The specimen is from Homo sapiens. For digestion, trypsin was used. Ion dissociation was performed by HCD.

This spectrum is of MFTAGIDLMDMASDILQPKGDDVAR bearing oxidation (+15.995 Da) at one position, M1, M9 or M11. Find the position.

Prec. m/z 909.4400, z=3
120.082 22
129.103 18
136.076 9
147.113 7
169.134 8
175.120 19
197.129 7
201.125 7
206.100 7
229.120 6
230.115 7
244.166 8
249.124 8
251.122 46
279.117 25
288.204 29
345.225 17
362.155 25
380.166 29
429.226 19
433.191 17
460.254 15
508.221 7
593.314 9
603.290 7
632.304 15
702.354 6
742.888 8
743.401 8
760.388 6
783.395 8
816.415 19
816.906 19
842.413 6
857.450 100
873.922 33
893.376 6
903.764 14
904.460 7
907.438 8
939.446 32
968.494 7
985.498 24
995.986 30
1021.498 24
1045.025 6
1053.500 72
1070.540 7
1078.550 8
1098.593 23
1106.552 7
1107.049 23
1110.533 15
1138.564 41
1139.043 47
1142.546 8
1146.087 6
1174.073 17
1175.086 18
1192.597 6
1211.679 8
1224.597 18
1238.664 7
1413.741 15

Fits M11, not M9: y15++ at 816.415 and y16++ at 873.922. M11, not M1, is consistent with y16++ at 873.922, y19++ at 1053.500 and y21++ at 1138.564. The site is M11, and the peptide is written MFTAGIDLMDM[+15.9949]ASDILQPKGDDVAR.

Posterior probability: 90%
What each peak is: 120.082: Imm-F, 175.120: y1, 201.125: int. ID-CO, 229.120: int. ID, 230.115: int. TAG, 249.124: int. FT, 251.122: a2, 279.117: b2, 345.225: y3, 362.155: b3-H2O, 380.166: b3, 429.226: y8++, 433.191: b4-H2O, 460.254: y4, 508.221: b5, 632.304: y6, 742.888: y14++, 816.415: y15++, 857.450: y8, 873.922: y16++, 903.764: parent-NH3+++, 907.438: y17-CH4SO++, 939.446: y17++, 995.986: y18++, 1021.498: y19-CH4SO++, 1053.500: y19++, 1098.593: y10, 1106.552: y21-CH4SO++, 1138.564: y21++, 1174.073: y22++, 1192.597: y23-CH4SO++, 1211.679: y11, 1224.597: y23++, 1413.741: y13